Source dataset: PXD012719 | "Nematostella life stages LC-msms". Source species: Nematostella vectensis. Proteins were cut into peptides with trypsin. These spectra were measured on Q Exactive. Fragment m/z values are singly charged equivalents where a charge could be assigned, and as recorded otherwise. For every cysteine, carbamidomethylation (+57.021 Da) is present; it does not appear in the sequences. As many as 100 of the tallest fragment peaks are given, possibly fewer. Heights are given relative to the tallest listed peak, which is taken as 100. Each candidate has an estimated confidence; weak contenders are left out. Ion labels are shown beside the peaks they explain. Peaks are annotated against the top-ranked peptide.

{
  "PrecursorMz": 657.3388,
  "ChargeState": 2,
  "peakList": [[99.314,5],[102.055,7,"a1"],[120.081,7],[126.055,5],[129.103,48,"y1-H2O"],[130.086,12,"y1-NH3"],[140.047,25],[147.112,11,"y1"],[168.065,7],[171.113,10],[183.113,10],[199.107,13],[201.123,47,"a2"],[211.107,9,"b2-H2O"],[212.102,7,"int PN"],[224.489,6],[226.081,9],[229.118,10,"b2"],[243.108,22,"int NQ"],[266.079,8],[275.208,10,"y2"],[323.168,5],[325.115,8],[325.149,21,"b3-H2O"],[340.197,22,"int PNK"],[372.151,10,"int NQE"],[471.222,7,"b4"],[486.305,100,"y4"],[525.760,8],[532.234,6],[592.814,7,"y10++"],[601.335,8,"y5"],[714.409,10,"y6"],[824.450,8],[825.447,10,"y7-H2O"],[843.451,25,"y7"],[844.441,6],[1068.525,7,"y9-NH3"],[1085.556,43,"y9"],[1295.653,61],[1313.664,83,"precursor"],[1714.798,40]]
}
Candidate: EVNQELDPNKK (99%)
Elemental formula: C55H92N16O21 | Share of listed intensity explained: 68% | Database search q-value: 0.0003 | Protein: Translocon-associated protein subunit gamma (NEMVEDRAFT_v1g243762, A7S9J2) | Protein's organism: Nematostella vectensis | Order not shown by the fragments: N3-Q4, P8-N9